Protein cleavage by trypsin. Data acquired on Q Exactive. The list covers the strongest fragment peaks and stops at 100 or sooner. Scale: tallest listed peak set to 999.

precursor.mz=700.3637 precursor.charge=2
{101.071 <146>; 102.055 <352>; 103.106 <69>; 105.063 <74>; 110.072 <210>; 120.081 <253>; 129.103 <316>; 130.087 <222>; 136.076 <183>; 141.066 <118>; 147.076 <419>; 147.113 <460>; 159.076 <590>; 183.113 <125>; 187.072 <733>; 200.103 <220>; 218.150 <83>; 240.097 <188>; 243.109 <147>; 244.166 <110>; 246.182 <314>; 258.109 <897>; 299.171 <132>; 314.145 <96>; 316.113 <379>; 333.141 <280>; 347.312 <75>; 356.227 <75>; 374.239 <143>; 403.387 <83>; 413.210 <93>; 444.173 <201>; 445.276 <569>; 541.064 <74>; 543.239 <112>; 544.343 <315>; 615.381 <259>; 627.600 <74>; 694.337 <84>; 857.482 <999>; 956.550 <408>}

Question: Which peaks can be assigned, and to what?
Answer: [(101.071, "immonium Q"), (102.055, "immonium E"), (129.103, "y1-H2O"), (130.087, "y1-NH3"), (147.113, "y1"), (159.076, "a2"), (187.072, "b2"), (200.103, "internal QA"), (240.097, "internal EQ-H2O"), (243.109, "internal NQ"), (246.182, "y2"), (258.109, "internal EQ"), (299.171, "internal QAV"), (314.145, "internal NQA"), (316.113, "b3"), (356.227, "y3-H2O"), (374.239, "y3"), (444.173, "b4"), (445.276, "y4"), (543.239, "b5"), (544.343, "y5"), (615.381, "y6"), (857.482, "y8"), (956.550, "y9")]

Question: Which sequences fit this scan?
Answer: DAEQVNQAVAQVK (prob. 99%)

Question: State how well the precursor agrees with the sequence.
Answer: theoretical_mz=700.3624; error=+1.8 ppm.

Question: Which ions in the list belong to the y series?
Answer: y1, y2, y3, y4, y5, y6, y8 and y9.

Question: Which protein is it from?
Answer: 3-ketoacyl-ACP reductase (yoxD, A0AAQ3ESW1), residues 66 to 78.